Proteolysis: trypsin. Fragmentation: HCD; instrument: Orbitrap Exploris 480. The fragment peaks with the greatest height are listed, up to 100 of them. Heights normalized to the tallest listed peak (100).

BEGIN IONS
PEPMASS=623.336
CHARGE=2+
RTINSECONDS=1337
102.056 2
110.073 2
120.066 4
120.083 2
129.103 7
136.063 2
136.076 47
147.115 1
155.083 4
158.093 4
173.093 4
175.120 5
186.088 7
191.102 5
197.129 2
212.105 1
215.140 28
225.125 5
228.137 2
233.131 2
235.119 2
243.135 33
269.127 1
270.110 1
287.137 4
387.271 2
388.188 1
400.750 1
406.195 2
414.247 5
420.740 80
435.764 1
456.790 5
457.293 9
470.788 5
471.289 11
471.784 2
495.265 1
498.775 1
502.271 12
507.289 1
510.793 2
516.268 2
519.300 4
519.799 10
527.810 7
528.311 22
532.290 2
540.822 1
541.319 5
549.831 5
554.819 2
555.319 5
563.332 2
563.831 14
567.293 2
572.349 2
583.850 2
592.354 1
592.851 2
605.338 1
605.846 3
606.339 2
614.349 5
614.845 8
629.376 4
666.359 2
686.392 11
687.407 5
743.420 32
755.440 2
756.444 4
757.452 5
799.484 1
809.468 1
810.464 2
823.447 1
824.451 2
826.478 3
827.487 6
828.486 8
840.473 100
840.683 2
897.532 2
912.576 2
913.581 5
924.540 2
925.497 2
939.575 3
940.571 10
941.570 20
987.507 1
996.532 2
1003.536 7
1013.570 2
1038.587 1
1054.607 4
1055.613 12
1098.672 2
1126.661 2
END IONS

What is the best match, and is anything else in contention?
ELYPGGGGQLVR (confidence 0.99)

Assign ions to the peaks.
102.056 a1 | 136.076 immonium Y | 155.083 internal-PG | 158.093 y1-NH3 | 175.120 y1 | 186.088 internal-GQ | 212.105 internal-PGG | 215.140 a2 | 225.125 b2-H2O | 243.135 b2 | 269.127 internal-PGGG | 387.271 y3 | 388.188 b3-H2O | 406.195 b3 | 420.740 y9++ | 502.271 y10++ | 572.349 y5 | 629.376 y6 | 686.392 y7 | 743.420 y8 | 823.447 y9-NH3 | 840.473 y9 | 1003.536 y10

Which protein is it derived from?
Large ribosomal subunit protein uL2 (rplB, A0A1M6G831, Desulfofundulus thermosubterraneus), residues 145 to 156.

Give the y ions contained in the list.
y1, y3, y5, y6, y7, y8, y9 and y10.